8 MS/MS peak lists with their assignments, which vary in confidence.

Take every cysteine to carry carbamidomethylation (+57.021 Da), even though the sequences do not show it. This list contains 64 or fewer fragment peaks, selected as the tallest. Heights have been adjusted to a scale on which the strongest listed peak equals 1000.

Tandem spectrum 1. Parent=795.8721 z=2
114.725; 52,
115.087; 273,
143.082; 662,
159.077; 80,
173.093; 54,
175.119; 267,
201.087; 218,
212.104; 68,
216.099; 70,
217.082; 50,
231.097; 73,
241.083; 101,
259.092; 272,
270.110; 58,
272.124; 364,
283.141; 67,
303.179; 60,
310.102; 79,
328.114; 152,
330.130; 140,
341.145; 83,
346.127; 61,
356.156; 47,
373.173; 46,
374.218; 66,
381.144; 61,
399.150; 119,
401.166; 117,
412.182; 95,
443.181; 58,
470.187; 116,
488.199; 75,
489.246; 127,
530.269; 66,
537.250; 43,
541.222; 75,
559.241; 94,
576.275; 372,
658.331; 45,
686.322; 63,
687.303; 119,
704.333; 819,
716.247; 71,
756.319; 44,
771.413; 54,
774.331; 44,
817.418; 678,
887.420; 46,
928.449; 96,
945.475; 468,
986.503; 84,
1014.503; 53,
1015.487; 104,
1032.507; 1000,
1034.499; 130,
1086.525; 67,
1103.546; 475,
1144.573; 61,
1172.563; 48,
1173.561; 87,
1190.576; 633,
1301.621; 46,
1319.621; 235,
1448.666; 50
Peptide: AAEESASQIQSS(fo)AQR
Chance of being right: 85%
Not ruled out: anything else - 15%
Theoretical neutral mass: 1589.7281 Da | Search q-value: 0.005 | Observed mass: 1589.730 Da | Stretches of unproven order: none
Fragment matches:
114.725; 52 [unknown],
115.087; 273 [a2],
143.082; 662 [b2],
159.077; 80 [SA internal],
173.093; 54 [AE-CO internal],
175.119; 267 [y1],
201.087; 218 [AE internal],
212.104; 68 [unknown],
216.099; 70 [SQ internal],
217.082; 50 [ES internal],
231.097; 73 [EE-CO internal],
241.083; 101 [EE-H2O internal],
259.092; 272 [EE internal],
270.110; 58 [unknown],
272.124; 364 [b3],
283.141; 67 [unknown],
303.179; 60 [y2],
310.102; 79 [unknown],
328.114; 152 [EES-H2O internal],
330.130; 140 [AEE internal],
341.145; 83 [unknown],
346.127; 61 [EES internal],
356.156; 47 [unknown],
373.173; 46 [a4],
374.218; 66 [y3],
381.144; 61 [unknown],
399.150; 119 [unknown],
401.166; 117 [b4],
412.182; 95 [unknown],
443.181; 58 [unknown],
470.187; 116 [b5-H2O],
488.199; 75 [b5],
489.246; 127 [y4],
530.269; 66 [unknown],
537.250; 43 [unknown],
541.222; 75 [b6-H2O],
559.241; 94 [b6],
576.275; 372 [y5],
658.331; 45 [unknown],
686.322; 63 [y6-H2O],
687.303; 119 [y6-NH3],
704.333; 819 [y6],
716.247; 71 [unknown],
756.319; 44 [b8-H2O],
771.413; 54 [unknown],
774.331; 44 [b8],
817.418; 678 [y7],
887.420; 46 [b9],
928.449; 96 [y8-NH3],
945.475; 468 [y8],
986.503; 84 [unknown],
1014.503; 53 [y9-H2O],
1015.487; 104 [unknown],
1032.507; 1000 [y9],
1034.499; 130 [unknown],
1086.525; 67 [y10-NH3],
1103.546; 475 [y10],
1144.573; 61 [unknown],
1172.563; 48 [y11-H2O],
1173.561; 87 [y11-NH3],
1190.576; 633 [y11],
1301.621; 46 [y12-H2O],
1319.621; 235 [y12],
1448.666; 50 [y13]

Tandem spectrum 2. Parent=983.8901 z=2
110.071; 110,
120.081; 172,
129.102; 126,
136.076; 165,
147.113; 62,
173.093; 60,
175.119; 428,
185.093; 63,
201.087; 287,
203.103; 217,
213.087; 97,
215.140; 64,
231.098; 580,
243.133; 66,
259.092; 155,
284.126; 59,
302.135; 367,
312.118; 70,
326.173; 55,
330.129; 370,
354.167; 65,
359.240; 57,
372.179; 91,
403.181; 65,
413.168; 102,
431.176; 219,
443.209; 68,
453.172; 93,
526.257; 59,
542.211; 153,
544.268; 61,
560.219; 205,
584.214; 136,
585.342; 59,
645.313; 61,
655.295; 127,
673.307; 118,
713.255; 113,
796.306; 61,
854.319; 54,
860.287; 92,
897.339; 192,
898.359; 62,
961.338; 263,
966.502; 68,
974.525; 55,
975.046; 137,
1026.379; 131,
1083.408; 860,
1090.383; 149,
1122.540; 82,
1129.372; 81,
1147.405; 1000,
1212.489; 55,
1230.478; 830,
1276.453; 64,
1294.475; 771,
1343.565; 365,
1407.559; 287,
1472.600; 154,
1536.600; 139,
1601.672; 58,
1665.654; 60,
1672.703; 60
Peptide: TEAEELFGETM(ox)EMM(diox)DR
Chance of being right: 75%
Not ruled out: TEAEELFGETM(ox)EM(diox)MDR - 10%
The fragments leave the site open.
Observed mass: 1965.766 Da
Fragment matches (first sequence):
110.071; 110 [unknown],
120.081; 172 [imm(F)],
129.102; 126 [unknown],
136.076; 165 [unknown],
147.113; 62 [unknown],
173.093; 60 [EA-CO internal],
175.119; 428 [y1],
185.093; 63 [unknown],
201.087; 287 [EA internal],
203.103; 217 [a2],
213.087; 97 [b2-H2O],
215.140; 64 [EL-CO internal],
231.098; 580 [b2],
243.133; 66 [EL internal],
259.092; 155 [EE internal],
284.126; 59 [b3-H2O],
302.135; 367 [b3],
312.118; 70 [EAE-H2O internal],
326.173; 55 [unknown],
330.129; 370 [EAE internal],
354.167; 65 [unknown],
359.240; 57 [unknown],
372.179; 91 [unknown],
403.181; 65 [a4],
413.168; 102 [b4-H2O],
431.176; 219 [b4],
443.209; 68 [unknown],
453.172; 93 [y3],
526.257; 59 [unknown],
542.211; 153 [b5-H2O],
544.268; 61 [unknown],
560.219; 205 [b5],
584.214; 136 [y4],
585.342; 59 [unknown],
645.313; 61 [a6],
655.295; 127 [b6-H2O],
673.307; 118 [b6],
713.255; 113 [y5],
796.306; 61 [unknown],
854.319; 54 [unknown],
860.287; 92 [y6],
897.339; 192 [y7-CH4SO],
898.359; 62 [unknown],
961.338; 263 [y7],
966.502; 68 [unknown],
974.525; 55 [unknown],
975.046; 137 [unknown],
1026.379; 131 [y8-CH4SO],
1083.408; 860 [y9-CH4SO],
1090.383; 149 [y8],
1122.540; 82 [unknown],
1129.372; 81 [unknown],
1147.405; 1000 [y9],
1212.489; 55 [unknown],
1230.478; 830 [y10-CH4SO],
1276.453; 64 [y10-H2O],
1294.475; 771 [y10],
1343.565; 365 [y11-CH4SO],
1407.559; 287 [y11],
1472.600; 154 [y12-CH4SO],
1536.600; 139 [y12],
1601.672; 58 [unknown],
1665.654; 60 [y13],
1672.703; 60 [unknown]

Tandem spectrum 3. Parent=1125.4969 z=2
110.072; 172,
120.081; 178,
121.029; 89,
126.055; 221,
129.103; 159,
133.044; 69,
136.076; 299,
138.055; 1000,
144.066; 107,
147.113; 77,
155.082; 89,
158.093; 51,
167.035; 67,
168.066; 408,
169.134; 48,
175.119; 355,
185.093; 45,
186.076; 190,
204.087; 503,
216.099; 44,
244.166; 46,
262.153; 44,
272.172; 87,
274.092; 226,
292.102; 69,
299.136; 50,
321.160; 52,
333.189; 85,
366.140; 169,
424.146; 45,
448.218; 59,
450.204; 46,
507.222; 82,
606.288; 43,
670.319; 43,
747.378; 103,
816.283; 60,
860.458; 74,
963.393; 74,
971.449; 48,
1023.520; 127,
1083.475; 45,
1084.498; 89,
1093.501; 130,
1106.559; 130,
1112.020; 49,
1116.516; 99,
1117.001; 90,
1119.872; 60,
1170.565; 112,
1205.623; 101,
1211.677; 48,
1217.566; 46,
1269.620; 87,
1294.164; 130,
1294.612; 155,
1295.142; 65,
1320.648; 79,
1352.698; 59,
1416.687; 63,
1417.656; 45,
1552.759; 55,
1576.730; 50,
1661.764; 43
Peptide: EN(deam)GGTENMFVM(ox)YLGNKDASR
Chance of being right: 80%
Not ruled out: anything else - 20%
Observed mass: 2248.979 Da
Fragment matches:
110.072; 172 [unknown],
120.081; 178 [imm(F)],
121.029; 89 [unknown],
126.055; 221 [unknown],
129.103; 159 [unknown],
133.044; 69 [unknown],
136.076; 299 [imm(Y)],
138.055; 1000 [unknown],
144.066; 107 [unknown],
147.113; 77 [unknown],
155.082; 89 [unknown],
158.093; 51 [y1-NH3],
167.035; 67 [unknown],
168.066; 408 [unknown],
169.134; 48 [unknown],
175.119; 355 [y1],
185.093; 45 [unknown],
186.076; 190 [unknown],
204.087; 503 [unknown],
216.099; 44 [GGT internal],
244.166; 46 [unknown],
262.153; 44 [y2],
272.172; 87 [unknown],
274.092; 226 [unknown],
292.102; 69 [unknown],
299.136; 50 [unknown],
321.160; 52 [unknown],
333.189; 85 [y3],
366.140; 169 [unknown],
424.146; 45 [unknown],
448.218; 59 [y4],
450.204; 46 [unknown],
507.222; 82 [unknown],
606.288; 43 [unknown],
670.319; 43 [unknown],
747.378; 103 [y7],
816.283; 60 [b8-H2O],
860.458; 74 [y8],
963.393; 74 [unknown],
971.449; 48 [unknown],
1023.520; 127 [y9],
1083.475; 45 [unknown],
1084.498; 89 [unknown],
1093.501; 130 [prec-CH4SO 2+],
1106.559; 130 [y10-CH4SO],
1112.020; 49 [unknown],
1116.516; 99 [unknown],
1117.001; 90 [prec-NH3 2+],
1119.872; 60 [unknown],
1170.565; 112 [y10],
1205.623; 101 [y11-CH4SO],
1211.677; 48 [unknown],
1217.566; 46 [unknown],
1269.620; 87 [y11],
1294.164; 130 [unknown],
1294.612; 155 [unknown],
1295.142; 65 [unknown],
1320.648; 79 [unknown],
1352.698; 59 [y12-CH4SO],
1416.687; 63 [y12],
1417.656; 45 [unknown],
1552.759; 55 [unknown],
1576.730; 50 [unknown],
1661.764; 43 [y14]

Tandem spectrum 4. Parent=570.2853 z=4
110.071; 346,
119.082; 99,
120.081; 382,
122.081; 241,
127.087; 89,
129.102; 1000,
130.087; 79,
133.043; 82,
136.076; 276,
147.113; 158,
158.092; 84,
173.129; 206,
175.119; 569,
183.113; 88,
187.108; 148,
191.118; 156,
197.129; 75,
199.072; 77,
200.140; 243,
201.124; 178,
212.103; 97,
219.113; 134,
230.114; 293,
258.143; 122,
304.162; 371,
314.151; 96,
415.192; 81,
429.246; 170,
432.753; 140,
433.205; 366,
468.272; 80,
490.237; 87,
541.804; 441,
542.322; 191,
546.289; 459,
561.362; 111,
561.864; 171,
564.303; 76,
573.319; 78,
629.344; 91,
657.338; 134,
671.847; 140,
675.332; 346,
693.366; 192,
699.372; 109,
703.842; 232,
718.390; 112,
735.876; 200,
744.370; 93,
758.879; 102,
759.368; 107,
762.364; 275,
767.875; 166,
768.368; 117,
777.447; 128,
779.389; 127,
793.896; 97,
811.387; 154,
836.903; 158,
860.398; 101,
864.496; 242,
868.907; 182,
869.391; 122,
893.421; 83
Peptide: AKTQIN(deam)SQLRPM(ox)MSELEER
Chance of being right: 80%
Not ruled out: AKTQIN(deam)SQLRPMM(ox)SELEER - 10%; AKTQIN(deam)SQLRP(ox)MMSELEER - 5%
The fragments leave the site open.
Observed mass: 2277.112 Da
Fragment matches (first sequence):
110.071; 346 [unknown],
119.082; 99 [unknown],
120.081; 382 [unknown],
122.081; 241 [unknown],
127.087; 89 [unknown],
129.102; 1000 [unknown],
130.087; 79 [unknown],
133.043; 82 [unknown],
136.076; 276 [unknown],
147.113; 158 [unknown],
158.092; 84 [y1-NH3],
173.129; 206 [unknown],
175.119; 569 [y1],
183.113; 88 [b2-NH3],
187.108; 148 [unknown],
191.118; 156 [unknown],
197.129; 75 [unknown],
199.072; 77 [unknown],
200.140; 243 [b2],
201.124; 178 [unknown],
212.103; 97 [unknown],
219.113; 134 [unknown],
230.114; 293 [unknown],
258.143; 122 [unknown],
304.162; 371 [y2],
314.151; 96 [unknown],
415.192; 81 [y3-H2O],
429.246; 170 [b4],
432.753; 140 [unknown],
433.205; 366 [y3],
468.272; 80 [unknown],
490.237; 87 [unknown],
541.804; 441 [unknown],
542.322; 191 [unknown],
546.289; 459 [y4],
561.362; 111 [unknown],
561.864; 171 [unknown],
564.303; 76 [unknown],
573.319; 78 [unknown],
629.344; 91 [unknown],
657.338; 134 [unknown],
671.847; 140 [y11-CH4SO 2+],
675.332; 346 [y5],
693.366; 192 [b12 2+],
699.372; 109 [unknown],
703.842; 232 [y11 2+],
718.390; 112 [unknown],
735.876; 200 [y12-CH4SO 2+],
744.370; 93 [unknown],
758.879; 102 [b13 2+],
759.368; 107 [unknown],
762.364; 275 [y6],
767.875; 166 [y12 2+],
768.368; 117 [unknown],
777.447; 128 [unknown],
779.389; 127 [y13-CH4SO 2+],
793.896; 97 [b14-NH3 2+],
811.387; 154 [y13 2+],
836.903; 158 [y14-CH4SO 2+],
860.398; 101 [unknown],
864.496; 242 [unknown],
868.907; 182 [y14 2+],
869.391; 122 [unknown],
893.421; 83 [unknown]

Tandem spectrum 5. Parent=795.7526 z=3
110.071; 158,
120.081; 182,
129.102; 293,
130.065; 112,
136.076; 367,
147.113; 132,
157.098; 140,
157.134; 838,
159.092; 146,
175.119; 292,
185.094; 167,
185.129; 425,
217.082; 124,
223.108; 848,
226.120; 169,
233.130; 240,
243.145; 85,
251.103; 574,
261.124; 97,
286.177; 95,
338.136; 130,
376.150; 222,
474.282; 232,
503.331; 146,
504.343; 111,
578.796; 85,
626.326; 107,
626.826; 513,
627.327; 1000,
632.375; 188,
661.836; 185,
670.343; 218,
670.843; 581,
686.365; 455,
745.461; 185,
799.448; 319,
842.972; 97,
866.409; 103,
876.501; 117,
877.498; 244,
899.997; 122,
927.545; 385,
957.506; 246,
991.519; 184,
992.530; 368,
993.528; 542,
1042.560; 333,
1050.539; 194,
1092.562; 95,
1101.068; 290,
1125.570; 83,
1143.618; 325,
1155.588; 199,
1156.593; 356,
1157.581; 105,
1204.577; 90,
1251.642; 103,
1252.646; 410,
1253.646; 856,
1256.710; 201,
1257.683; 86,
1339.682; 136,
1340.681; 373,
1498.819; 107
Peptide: ALTDADNSVNKLTN(deam)KLPDLWR
Chance of being right: 99%
Theoretical neutral mass: 2384.2336 Da | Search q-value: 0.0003 | Observed mass: 2384.236 Da | Stretches of unproven order: A1-L2, D4-A5, S8-V9, N10-K11, P17-D18, L19-W20
Fragment matches:
110.071; 158 [unknown],
120.081; 182 [unknown],
129.102; 293 [unknown],
130.065; 112 [unknown],
136.076; 367 [unknown],
147.113; 132 [unknown],
157.098; 140 [unknown],
157.134; 838 [a2],
159.092; 146 [imm(W)],
175.119; 292 [y1],
185.094; 167 [unknown],
185.129; 425 [b2],
217.082; 124 [unknown],
223.108; 848 [unknown],
226.120; 169 [unknown],
233.130; 240 [unknown],
243.145; 85 [unknown],
251.103; 574 [unknown],
261.124; 97 [unknown],
286.177; 95 [b3],
338.136; 130 [unknown],
376.150; 222 [unknown],
474.282; 232 [y3],
503.331; 146 [unknown],
504.343; 111 [unknown],
578.796; 85 [unknown],
626.326; 107 [unknown],
626.826; 513 [unknown],
627.327; 1000 [unknown],
632.375; 188 [unknown],
661.836; 185 [unknown],
670.343; 218 [unknown],
670.843; 581 [unknown],
686.365; 455 [y5],
745.461; 185 [unknown],
799.448; 319 [y6],
842.972; 97 [y14 2+],
866.409; 103 [unknown],
876.501; 117 [unknown],
877.498; 244 [unknown],
899.997; 122 [y15 2+],
927.545; 385 [y7],
957.506; 246 [y16 2+],
991.519; 184 [unknown],
992.530; 368 [unknown],
993.528; 542 [unknown],
1042.560; 333 [y8],
1050.539; 194 [y18 2+],
1092.562; 95 [y19-NH3 2+],
1101.068; 290 [y19 2+],
1125.570; 83 [unknown],
1143.618; 325 [y9],
1155.588; 199 [unknown],
1156.593; 356 [unknown],
1157.581; 105 [unknown],
1204.577; 90 [unknown],
1251.642; 103 [unknown],
1252.646; 410 [unknown],
1253.646; 856 [unknown],
1256.710; 201 [y10],
1257.683; 86 [unknown],
1339.682; 136 [unknown],
1340.681; 373 [unknown],
1498.819; 107 [y12]

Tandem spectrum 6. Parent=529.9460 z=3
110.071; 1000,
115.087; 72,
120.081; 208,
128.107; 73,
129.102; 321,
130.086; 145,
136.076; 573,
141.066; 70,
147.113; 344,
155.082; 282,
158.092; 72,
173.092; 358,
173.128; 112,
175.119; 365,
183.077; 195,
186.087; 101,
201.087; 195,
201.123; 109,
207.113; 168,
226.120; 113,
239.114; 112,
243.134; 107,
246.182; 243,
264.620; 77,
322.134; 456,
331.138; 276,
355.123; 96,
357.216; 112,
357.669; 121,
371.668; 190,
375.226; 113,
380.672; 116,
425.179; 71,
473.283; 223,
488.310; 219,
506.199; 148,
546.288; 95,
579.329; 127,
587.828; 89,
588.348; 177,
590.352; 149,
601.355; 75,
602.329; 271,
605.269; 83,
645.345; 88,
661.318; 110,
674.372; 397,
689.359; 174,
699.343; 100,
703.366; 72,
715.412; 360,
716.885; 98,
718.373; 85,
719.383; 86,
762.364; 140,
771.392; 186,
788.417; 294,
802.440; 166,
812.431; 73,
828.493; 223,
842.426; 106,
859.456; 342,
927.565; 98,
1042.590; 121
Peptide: HPSAH(ox)DVILEGAGLR
Chance of being right: 30%
Not ruled out: HP(ox)SAHDVILEGAGLR - 25%; H(ox)PSAHDVILEGAGLR - 15%; anything else - 30%
The fragments leave the site open.
Observed mass: 1586.816 Da
Fragment matches (first sequence):
110.071; 1000 [imm(H)],
115.087; 72 [unknown],
120.081; 208 [unknown],
128.107; 73 [unknown],
129.102; 321 [unknown],
130.086; 145 [unknown],
136.076; 573 [unknown],
141.066; 70 [unknown],
147.113; 344 [unknown],
155.082; 282 [unknown],
158.092; 72 [y1-NH3],
173.092; 358 [unknown],
173.128; 112 [unknown],
175.119; 365 [y1],
183.077; 195 [unknown],
186.087; 101 [GAG internal],
201.087; 195 [unknown],
201.123; 109 [unknown],
207.113; 168 [unknown],
226.120; 113 [unknown],
239.114; 112 [unknown],
243.134; 107 [unknown],
246.182; 243 [unknown],
264.620; 77 [b5-H2O 2+],
322.134; 456 [b6-H2O 2+],
331.138; 276 [b6 2+],
355.123; 96 [unknown],
357.216; 112 [unknown],
357.669; 121 [unknown],
371.668; 190 [b7-H2O 2+],
375.226; 113 [unknown],
380.672; 116 [b7 2+],
425.179; 71 [unknown],
473.283; 223 [y5],
488.310; 219 [unknown],
506.199; 148 [unknown],
546.288; 95 [unknown],
579.329; 127 [unknown],
587.828; 89 [unknown],
588.348; 177 [unknown],
590.352; 149 [unknown],
601.355; 75 [unknown],
602.329; 271 [y6],
605.269; 83 [unknown],
645.345; 88 [unknown],
661.318; 110 [unknown],
674.372; 397 [unknown],
689.359; 174 [unknown],
699.343; 100 [unknown],
703.366; 72 [unknown],
715.412; 360 [y7],
716.885; 98 [y14-H2O 2+],
718.373; 85 [unknown],
719.383; 86 [unknown],
762.364; 140 [unknown],
771.392; 186 [unknown],
788.417; 294 [unknown],
802.440; 166 [unknown],
812.431; 73 [unknown],
828.493; 223 [y8],
842.426; 106 [unknown],
859.456; 342 [unknown],
927.565; 98 [y9],
1042.590; 121 [y10]

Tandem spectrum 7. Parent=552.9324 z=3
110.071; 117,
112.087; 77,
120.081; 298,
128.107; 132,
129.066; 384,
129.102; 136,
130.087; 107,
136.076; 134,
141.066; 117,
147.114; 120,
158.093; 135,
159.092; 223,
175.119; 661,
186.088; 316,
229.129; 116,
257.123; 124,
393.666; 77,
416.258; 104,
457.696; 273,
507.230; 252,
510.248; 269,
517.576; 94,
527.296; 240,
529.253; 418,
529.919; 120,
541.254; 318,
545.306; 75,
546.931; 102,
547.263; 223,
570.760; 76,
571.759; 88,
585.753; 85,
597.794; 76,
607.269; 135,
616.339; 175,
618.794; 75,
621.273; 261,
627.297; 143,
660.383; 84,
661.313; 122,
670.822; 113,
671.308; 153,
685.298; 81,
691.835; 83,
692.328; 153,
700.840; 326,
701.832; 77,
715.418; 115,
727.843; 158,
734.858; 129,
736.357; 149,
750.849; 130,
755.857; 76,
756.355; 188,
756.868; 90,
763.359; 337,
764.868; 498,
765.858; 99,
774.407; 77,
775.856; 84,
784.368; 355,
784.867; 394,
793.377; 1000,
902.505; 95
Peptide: no confident match
Observed mass: 1655.775 Da

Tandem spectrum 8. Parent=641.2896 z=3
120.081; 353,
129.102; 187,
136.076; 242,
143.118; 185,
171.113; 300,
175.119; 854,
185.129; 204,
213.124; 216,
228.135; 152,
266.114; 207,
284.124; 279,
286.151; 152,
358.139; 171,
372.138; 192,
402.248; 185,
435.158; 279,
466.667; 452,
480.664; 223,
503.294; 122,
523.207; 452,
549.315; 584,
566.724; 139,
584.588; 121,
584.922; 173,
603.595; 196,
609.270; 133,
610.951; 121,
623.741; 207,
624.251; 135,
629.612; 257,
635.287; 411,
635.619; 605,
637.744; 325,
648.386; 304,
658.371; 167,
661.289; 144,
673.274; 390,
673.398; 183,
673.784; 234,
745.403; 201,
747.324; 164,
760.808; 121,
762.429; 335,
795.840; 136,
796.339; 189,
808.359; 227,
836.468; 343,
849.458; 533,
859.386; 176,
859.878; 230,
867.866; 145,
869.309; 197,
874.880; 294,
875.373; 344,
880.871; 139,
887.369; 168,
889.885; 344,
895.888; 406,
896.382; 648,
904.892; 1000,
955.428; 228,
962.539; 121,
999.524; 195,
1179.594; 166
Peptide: LGGSNFEGCISNVFVQR and a calcium ion in place of two protons (+37.947 Da), position not fixed by the fragments
Chance of being right: 90%
Observed mass: 1920.847 Da
Fragment matches:
120.081; 353 [imm(F)],
129.102; 187 [unknown],
136.076; 242 [unknown],
143.118; 185 [a2],
171.113; 300 [b2],
175.119; 854 [y1],
185.129; 204 [unknown],
213.124; 216 [unknown],
228.135; 152 [b3],
266.114; 207 [unknown],
284.124; 279 [unknown],
286.151; 152 [y2-NH3],
358.139; 171 [unknown],
372.138; 192 [unknown],
402.248; 185 [y3],
435.158; 279 [unknown],
466.667; 452 [unknown],
480.664; 223 [unknown],
503.294; 122 [unknown],
523.207; 452 [unknown],
549.315; 584 [y4],
566.724; 139 [unknown],
584.588; 121 [y15 3+],
584.922; 173 [y15 3+ 13C],
603.595; 196 [y16 3+],
609.270; 133 [unknown],
610.951; 121 [unknown],
623.741; 207 [unknown],
624.251; 135 [unknown],
629.612; 257 [unknown],
635.287; 411 [prec-H2O 3+],
635.619; 605 [prec-NH3 3+],
637.744; 325 [unknown],
648.386; 304 [y5],
658.371; 167 [unknown],
661.289; 144 [unknown],
673.274; 390 [unknown],
673.398; 183 [unknown],
673.784; 234 [unknown],
745.403; 201 [y6-NH3],
747.324; 164 [y12 2+],
760.808; 121 [unknown],
762.429; 335 [y6],
795.840; 136 [y13-NH3 2+],
796.339; 189 [y13-NH3 2+ 13C],
808.359; 227 [unknown],
836.468; 343 [unknown],
849.458; 533 [y7],
859.386; 176 [unknown],
859.878; 230 [unknown],
867.866; 145 [y15-NH3 2+],
869.309; 197 [unknown],
874.880; 294 [unknown],
875.373; 344 [unknown],
880.871; 139 [unknown],
887.369; 168 [unknown],
889.885; 344 [unknown],
895.888; 406 [y16-H2O 2+],
896.382; 648 [y16-NH3 2+],
904.892; 1000 [y16 2+],
955.428; 228 [unknown],
962.539; 121 [y8],
999.524; 195 [unknown],
1179.594; 166 [y10]

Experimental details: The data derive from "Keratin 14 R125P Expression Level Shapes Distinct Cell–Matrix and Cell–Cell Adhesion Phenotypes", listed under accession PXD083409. Source organism: Homo sapiens. The sample: material: integrin adhesion complexes from keratinocytes; time: 72 h culture; extract: DTBP-crosslinked integrin adhesion complex isolation, in-gel trypsin digestion. Digestion of the proteins employed trypsin. The instrument used was Q Exactive HF.